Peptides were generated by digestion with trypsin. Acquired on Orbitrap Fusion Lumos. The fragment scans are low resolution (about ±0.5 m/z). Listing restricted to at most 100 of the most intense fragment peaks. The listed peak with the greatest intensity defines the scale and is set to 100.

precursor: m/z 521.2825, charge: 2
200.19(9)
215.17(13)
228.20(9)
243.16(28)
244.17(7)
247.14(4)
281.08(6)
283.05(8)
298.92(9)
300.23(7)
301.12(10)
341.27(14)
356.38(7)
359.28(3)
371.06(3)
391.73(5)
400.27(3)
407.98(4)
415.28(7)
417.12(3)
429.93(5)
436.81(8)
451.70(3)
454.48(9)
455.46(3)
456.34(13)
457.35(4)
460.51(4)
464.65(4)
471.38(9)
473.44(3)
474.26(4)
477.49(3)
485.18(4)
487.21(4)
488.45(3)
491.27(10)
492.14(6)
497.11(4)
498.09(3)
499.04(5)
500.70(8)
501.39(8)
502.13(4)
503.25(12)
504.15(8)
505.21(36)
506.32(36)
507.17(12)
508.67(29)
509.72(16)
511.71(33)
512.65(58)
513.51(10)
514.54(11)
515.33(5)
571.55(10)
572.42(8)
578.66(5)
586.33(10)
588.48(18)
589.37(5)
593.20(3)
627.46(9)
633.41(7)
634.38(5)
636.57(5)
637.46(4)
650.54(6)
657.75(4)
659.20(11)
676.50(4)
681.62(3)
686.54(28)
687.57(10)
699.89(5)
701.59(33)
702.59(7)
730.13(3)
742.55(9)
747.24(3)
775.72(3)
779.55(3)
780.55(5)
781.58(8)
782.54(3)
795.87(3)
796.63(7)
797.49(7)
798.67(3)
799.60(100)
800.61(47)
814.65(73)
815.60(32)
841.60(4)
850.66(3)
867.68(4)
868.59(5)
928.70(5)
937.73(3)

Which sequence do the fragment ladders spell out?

The precursor ion at m/z 521.2825 carries charge 2+, so its neutral mass is 1040.550 Da.

y series from the C-terminal end, starting value H2O + H+ (19.018):
y? 359.28: +340.26 = residues left unassigned
y? 456.34: +97.06 = P
y? 571.55: +115.21 = D
y? 686.54: +114.99 = D
y? 799.60: +113.06 = L/I
How far from the last y ion to MH+? 241.96 = perhaps E + L/I, or K/Q + N (order unknown)

b series read N-terminus first; origin at a proton (1.007):
b2 243.16: +242.15 = perhaps E + L/I, or K/Q + N (order unknown)
b3 356.38: +113.22 = L/I
b4 471.38: +115.00 = D
b5 586.33: +114.95 = D
b7 796.63: +210.30 = perhaps L/I + P (order unknown)
b8 867.68: +71.05 = A
Going from the last b ion to the whole peptide (MH+ minus water): 155.87 = R

Across the two ladders, b 796.63 to the complement of y 359.28: 113.34 = L/I

So far the sequence reads [242.15 Da]LDDPLAR, with masses in place of the unread parts. Read L as L or I.

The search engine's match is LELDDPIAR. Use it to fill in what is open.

LE weighs 242.127, for the gap of 242.15.
The peptide's calculated mass is 1040.550 Da.

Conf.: 99%
Ions assigned: 359.28 [y3] | 456.34 [y4] | 571.55 [y5] | 686.54 [y6] | 799.60 [y7] | 243.16 [b2] | 356.38 [b3] | 471.38 [b4] | 586.33 [b5] | 796.63 [b7] | 867.68 [b8] | 228.20 [y2-18] | 341.27 [y3-18] | 781.58 [y7-18] | 215.17 [a2] | 512.65 [precursor-18^2] | 457.35 [y4 iso1] | 687.57 [y6 iso1] | 800.61 [y7 iso1]